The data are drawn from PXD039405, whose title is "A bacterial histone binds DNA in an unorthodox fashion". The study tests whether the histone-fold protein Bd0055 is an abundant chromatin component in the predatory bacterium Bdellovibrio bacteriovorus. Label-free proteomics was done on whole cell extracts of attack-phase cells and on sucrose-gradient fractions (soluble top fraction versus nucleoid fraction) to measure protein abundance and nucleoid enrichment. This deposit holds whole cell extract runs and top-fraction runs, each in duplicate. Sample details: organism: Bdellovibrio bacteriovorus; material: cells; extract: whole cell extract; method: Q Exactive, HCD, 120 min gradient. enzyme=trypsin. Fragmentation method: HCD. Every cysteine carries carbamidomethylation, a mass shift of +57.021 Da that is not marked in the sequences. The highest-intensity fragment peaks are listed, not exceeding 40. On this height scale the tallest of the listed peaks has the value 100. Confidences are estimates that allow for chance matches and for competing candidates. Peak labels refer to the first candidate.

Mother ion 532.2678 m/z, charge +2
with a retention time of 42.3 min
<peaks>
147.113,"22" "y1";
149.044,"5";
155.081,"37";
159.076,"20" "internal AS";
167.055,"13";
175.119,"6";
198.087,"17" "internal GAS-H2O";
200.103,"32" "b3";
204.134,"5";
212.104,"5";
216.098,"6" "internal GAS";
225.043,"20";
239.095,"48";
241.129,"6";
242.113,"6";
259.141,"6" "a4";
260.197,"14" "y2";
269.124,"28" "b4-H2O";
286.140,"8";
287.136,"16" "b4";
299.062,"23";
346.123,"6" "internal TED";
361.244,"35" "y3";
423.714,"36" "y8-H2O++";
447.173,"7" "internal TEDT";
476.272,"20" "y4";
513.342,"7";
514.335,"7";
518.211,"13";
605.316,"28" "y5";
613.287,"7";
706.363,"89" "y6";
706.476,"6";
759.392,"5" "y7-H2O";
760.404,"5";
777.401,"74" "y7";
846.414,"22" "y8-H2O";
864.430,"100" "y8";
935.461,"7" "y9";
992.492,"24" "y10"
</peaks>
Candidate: AGASATEDTLK - 0.99
Mods: none; Calculated monoisotopic mass: 1062.5193 Da; Share of listed intensity explained: 73%; Protein: Amine oxidase, flavin-containing (Bd2540, Q6MK71); Observed mass: 1062.521 Da; Residues whose order the peaks leave open: none